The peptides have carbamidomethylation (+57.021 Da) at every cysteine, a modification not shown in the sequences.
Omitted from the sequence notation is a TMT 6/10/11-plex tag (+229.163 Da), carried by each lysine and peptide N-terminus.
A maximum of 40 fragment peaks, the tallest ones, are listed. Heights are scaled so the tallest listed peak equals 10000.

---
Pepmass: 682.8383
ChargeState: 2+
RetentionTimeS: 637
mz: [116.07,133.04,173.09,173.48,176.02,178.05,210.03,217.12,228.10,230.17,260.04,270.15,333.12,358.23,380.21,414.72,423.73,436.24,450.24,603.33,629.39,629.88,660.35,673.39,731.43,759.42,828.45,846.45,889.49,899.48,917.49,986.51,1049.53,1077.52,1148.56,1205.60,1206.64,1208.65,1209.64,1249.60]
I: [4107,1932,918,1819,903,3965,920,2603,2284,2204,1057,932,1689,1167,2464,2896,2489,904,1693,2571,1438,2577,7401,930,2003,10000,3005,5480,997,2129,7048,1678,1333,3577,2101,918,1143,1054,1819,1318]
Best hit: TNSAGVSACATP (0.99)
Molecular formula: C52[13C]4H94N15[15N]O21S | Mass error: +1.2 ppm | Bond coverage: 8 of 11 | Precursor neutral mass: 1363.662 Da | Peptide ends: one end was not made by the enzyme | Order not fixed by the main ion series: T1-A4
Fragment annotation: 116.07 y1, 217.12 y2, 603.33 b4, 660.35 b5, 759.42 b6, 846.45 b7, 917.49 b8, 1077.52 b9, 1148.56 b10, 1249.60 b11, 270.15 y3-H2O, 828.45 b7-H2O, 899.48 b8-H2O, 731.43 a6, 889.49 a8, 1049.53 a9, 173.09 internal-AT, 333.12 internal-CAT, 133.04 imm. C(cam), 230.17 tag ion

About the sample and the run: Species sampled: Chlamydomonas reinhardtii. The sample: material: extracellular vesicles from culture medium. The protease used was trypsin. The peptide ions were fragmented by HCD; the mass spectrometer was Orbitrap Fusion.